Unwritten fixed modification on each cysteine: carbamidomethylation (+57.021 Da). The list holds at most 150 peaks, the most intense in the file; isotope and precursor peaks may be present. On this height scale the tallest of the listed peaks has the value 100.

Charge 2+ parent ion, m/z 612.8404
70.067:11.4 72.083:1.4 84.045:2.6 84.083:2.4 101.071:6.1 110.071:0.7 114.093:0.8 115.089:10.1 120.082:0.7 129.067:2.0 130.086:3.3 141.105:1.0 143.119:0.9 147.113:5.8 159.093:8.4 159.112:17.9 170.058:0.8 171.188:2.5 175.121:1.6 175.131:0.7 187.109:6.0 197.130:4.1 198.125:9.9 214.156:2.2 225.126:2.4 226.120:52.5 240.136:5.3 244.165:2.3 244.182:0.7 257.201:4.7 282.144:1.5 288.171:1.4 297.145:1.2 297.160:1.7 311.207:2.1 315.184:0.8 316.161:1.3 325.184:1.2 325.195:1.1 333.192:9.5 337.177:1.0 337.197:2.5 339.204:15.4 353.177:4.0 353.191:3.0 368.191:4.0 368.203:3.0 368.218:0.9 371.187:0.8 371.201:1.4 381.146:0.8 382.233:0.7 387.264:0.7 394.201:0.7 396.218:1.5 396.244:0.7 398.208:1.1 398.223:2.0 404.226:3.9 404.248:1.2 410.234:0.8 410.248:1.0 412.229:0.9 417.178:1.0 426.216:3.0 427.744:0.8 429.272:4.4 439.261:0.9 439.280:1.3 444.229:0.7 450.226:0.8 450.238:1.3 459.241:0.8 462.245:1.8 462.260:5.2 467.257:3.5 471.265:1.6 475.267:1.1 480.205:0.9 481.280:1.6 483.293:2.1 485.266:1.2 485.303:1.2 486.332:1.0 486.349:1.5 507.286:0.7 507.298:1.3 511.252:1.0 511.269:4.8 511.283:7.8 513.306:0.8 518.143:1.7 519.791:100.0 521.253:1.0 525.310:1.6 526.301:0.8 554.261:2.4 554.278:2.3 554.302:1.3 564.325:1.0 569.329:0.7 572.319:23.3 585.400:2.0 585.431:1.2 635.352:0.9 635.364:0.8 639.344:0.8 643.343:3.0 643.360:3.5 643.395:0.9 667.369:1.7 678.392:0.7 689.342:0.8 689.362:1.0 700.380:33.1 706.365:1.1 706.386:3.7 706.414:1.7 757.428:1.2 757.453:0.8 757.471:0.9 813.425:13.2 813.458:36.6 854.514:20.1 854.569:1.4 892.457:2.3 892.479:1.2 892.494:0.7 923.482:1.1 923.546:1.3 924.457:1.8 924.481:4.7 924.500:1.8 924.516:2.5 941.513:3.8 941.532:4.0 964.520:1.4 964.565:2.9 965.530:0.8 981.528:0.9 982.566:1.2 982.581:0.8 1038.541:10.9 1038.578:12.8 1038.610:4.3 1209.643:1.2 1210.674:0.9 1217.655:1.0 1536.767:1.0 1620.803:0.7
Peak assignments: 519.791: y10(2+) | 226.120: internal-PQ | 813.458: y8 | 700.380: y7 | 572.319: y5 | 159.112: a2 | 339.204: internal-PQI | 1038.578: y10 | 70.067: immonium P | 198.125: internal-PQ-CO | 333.192: y2 | 159.093: immonium W | 511.283: y10-NH3(2+) | 101.071: immonium Q | 187.109: b2 | 147.113: y1 | 240.136: internal-APA | 197.130: internal-VP | 404.226: y3 | 941.513: y9 | 643.360: y6 | 130.086: y1-NH3 | 426.216: internal-PAAW | 84.045: immonium Q-NH3 | 129.067: internal-GA | 924.500: y9-NH3 | 471.265: y9(2+) | 525.310: b5 | 72.083: immonium V | 316.161: y2-NH3 | 507.298: b5-H2O | 892.479: b10 | 475.267: y4 | 564.325: b6-H2O | 635.352: b7-H2O | 315.184: y2-H2O | 569.329: y11(2+)
Leading candidate: SVPQIGAPAAWK, 0.99
PTMs: none
Calculated mass: 1223.6663 Da
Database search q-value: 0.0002
Source protein: Peptidase S8 and S53, subtilisin, kexin, sedolisin (SGL43_05262, A0ABM9H3L1)
Organism: Streptomyces globisporus
Order taken from the database: none

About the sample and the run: Source organism: Streptomyces globisporus. Conditions of this sample: material: mycelium; setting: rhizosphere isolate of wild medicinal plants; medium: ISP-4 broth; time: 3 days growth; extract: intracellular proteins, tryptic digest. Proteolytic enzyme: trypsin. For these measurements the instrument was TripleTOF 5600.